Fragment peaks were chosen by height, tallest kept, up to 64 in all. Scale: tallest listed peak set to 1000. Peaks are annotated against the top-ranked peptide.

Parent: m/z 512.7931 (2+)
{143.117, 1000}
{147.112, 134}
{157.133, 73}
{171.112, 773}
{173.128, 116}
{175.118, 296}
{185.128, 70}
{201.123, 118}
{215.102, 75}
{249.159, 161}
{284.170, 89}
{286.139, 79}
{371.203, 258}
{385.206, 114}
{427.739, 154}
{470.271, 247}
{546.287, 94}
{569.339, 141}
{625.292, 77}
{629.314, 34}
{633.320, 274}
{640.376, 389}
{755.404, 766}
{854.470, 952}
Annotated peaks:
147.11 → y1 +K
284.17 → y2 +H
371.20 → y3 +S
470.27 → y4 +V
569.34 → y5 +V
640.38 → y6 +A
755.40 → y7 +D
854.47 → y8 +V
427.74 → y8++
171.11 → b2 +AV
385.21 → b4 +VD
143.12 → a2
215.10 → int VD
286.14 → int VDA
ID: AVVDAVVSHK (99%)
PTMs: none; Molecular formula: C45H77N13O14; Error: +0.3 ppm; Bonds covered: 8 of 9

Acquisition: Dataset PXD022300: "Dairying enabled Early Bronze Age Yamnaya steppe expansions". Experimental condition: organism: Homo sapiens; material: dental calculus (ancient). The proteins were cleaved with trypsin. Recorded on Q Exactive HF.